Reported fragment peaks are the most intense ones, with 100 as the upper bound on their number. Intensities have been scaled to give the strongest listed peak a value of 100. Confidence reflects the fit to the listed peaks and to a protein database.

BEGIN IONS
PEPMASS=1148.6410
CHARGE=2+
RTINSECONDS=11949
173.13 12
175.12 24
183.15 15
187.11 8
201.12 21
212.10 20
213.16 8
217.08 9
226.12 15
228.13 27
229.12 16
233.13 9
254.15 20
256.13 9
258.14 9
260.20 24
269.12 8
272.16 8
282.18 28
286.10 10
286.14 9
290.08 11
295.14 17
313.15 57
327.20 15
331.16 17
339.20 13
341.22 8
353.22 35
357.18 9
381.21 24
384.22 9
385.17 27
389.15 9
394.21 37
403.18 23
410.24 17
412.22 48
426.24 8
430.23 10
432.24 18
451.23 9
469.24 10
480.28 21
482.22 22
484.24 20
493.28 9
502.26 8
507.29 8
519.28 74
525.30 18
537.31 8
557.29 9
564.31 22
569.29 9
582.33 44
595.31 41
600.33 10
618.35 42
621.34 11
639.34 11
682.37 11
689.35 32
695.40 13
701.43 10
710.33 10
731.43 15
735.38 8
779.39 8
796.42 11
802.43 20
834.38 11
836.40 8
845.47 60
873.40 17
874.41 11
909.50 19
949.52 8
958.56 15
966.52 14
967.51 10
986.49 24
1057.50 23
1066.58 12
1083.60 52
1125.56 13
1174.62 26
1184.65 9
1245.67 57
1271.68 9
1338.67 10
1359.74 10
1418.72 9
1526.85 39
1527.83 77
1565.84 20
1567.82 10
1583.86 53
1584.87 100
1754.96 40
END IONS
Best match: GTATVLGIGPALASEINLVSGDLK [99%]
Modified residues: none
Molecular formula: C101H174N26O34
Theoretical neutral mass: 2295.2686 Da
Error: -0.5 ppm
From protein: peptidyl-tRNA hydrolase (G4VFP2)
Protein positions: 135-158
Organism: Schistosoma mansoni
Neutral mass: 2295.267 Da
Stretches of unproven order: G1-T4, L6-G7, P10-L12, S14-E15, G21-D22, L23-K24
Fragment matches:
260.20 → y2
432.24 → y4
519.28 → y5
618.35 → y6
731.43 → y7
845.47 → y8
958.56 → y9
1174.62 → y11
1245.67 → y12
1526.85 → y15
1583.86 → y16
331.16 → b4
430.23 → b5
600.33 → b7
1565.84 → b17
502.26 → y5-NH3
212.10 → b3-H2O
313.15 → b4-H2O
412.22 → b5-H2O
525.30 → b6-H2O
582.33 → b7-H2O
695.40 → b8-H2O
226.12 → int(GPA)
228.13 → int(GIG)
254.15 → int(ATV-H2O)
272.16 → int(ATV)
282.18 → int(PAL)
286.14 → int(GDL)
327.20 → int(NLV)
339.20 → int(IGPA)
341.22 → int(INL)
353.22 → int(PALA)
357.18 → int(EIN)
569.29 → int(PALASE)
1584.87 → y16 13C

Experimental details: The sample originates from Schistosoma mansoni. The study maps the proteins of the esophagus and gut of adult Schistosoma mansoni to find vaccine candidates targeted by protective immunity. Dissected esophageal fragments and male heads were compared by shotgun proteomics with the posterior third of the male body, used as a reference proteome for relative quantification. Proteins were subjected to digestion with trypsin.